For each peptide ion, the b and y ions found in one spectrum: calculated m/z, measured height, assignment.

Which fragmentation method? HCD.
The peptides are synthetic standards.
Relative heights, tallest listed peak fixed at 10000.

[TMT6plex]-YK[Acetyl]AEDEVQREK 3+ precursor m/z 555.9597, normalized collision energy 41
147.113,1000 "y1+";
282.173,2800 "b2++";
330.195,400 "y5++";
393.234,2400 "b1+";
432.257,1200 "y3+";
560.315,4399 "y4+";
563.339,10000 "b2+";
634.376,5200 "b3+";
659.383,3501 "y5+";
763.419,1700 "b4+";
788.426,2300 "y6+";
878.446,2600 "b5+";
903.453,2000 "y7+";
1007.488,1200 "b6+";
1032.496,800 "y8+";
1103.533,2100 "y9+";
1106.557,1200 "b7+"

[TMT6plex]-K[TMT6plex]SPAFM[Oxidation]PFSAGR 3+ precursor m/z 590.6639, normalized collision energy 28
337.734,3333 "b2++";
421.779,3333 "b4++";
495.313,6665 "b5++";
568.831,10000 "b6++";
634.331,6665 "y6+"

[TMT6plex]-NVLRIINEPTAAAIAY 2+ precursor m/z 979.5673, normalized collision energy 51
182.081,4167 "y1+";
253.118,952 "y2+";
344.213,9287 "b1+";
443.282,10000 "b2+";
556.366,4880 "b3+";
591.364,3333 "b8++";
639.890,2500 "b9++";
690.414,1190 "b10++";
712.467,1428 "b4+";
725.933,238 "b11++";
825.551,238 "b5+";
938.635,238 "b6+";
1052.678,595 "b7+";
1181.720,714 "b8+"

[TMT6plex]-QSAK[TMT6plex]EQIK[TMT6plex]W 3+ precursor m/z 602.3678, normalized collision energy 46
205.097,500 "y1+";
358.229,10000 "b1+";
437.282,2000 "b4++";
445.261,7100 "b2+";
501.803,5298 "b5++";
516.298,5400 "b3+";
562.355,9199 "y2+";
565.832,7300 "b6++";
622.374,1400 "b7++";
675.439,3000 "y3+";
724.437,1200 "y8++";
803.498,2200 "y4+";
932.540,2500 "y5+";
1002.598,1000 "b5+";
1130.657,1200 "b6+"

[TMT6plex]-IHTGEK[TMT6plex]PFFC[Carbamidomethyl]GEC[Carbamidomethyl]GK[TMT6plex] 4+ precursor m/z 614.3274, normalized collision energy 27
240.660,400 "b2++";
291.184,400 "b3++";
297.168,3301 "y3++";
343.254,500 "b1+";
375.566,1600 "b6+++";
376.276,3301 "y1+";
384.216,900 "b5++";
407.917,500 "b7+++";
433.297,8301 "y2+";
456.940,1801 "b8+++";
470.215,900 "y6++";
480.313,1100 "b2+";
505.962,1700 "b9+++";
559.306,2000 "b10+++";
562.845,6001 "b6++";
578.313,2300 "b11+++";
593.328,10000 "y3+";
621.327,6499 "b12+++";
665.810,900 "y9++";
674.671,1200 "b13+++";
684.906,1801 "b8++";
722.370,1100 "y4+";
758.440,2600 "b9++";
767.425,800 "b5+";
779.392,2500 "y5+";
838.455,900 "b10++";
866.966,1200 "b11++";
931.487,2000 "b12++";
939.423,800 "y6+"

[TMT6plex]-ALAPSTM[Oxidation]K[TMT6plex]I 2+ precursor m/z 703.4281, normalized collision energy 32
301.207,3999 "b1+";
414.291,5498 "b2+";
461.267,400 "y6++";
485.328,10000 "b3+";
489.360,800 "y2+";
496.786,100 "y7++";
582.381,200 "b4+";
636.395,400 "y3+";
637.881,1100 "b8++";
669.413,400 "b5+";
737.443,200 "y4+";
770.461,400 "b6+";
824.475,300 "y5+";
917.496,100 "b7+";
921.528,3999 "y6+";
992.565,1300 "y7+";
1105.649,900 "y8+"

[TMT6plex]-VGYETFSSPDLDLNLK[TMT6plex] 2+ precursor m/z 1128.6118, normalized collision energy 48
329.239,8301 "b1+";
376.276,6699 "y1+";
386.260,10000 "b2+";
489.360,3000 "y2+";
549.323,4800 "b3+";
603.403,1500 "y3+";
678.366,6201 "b4+";
716.487,1300 "y4+";
779.414,2800 "b5+";
831.514,300 "y5+";
854.454,200 "y13++";
926.482,1000 "b6+";
944.598,300 "y6+";
1013.514,800 "b7+";
1100.546,200 "b8+";
1312.626,300 "b10+"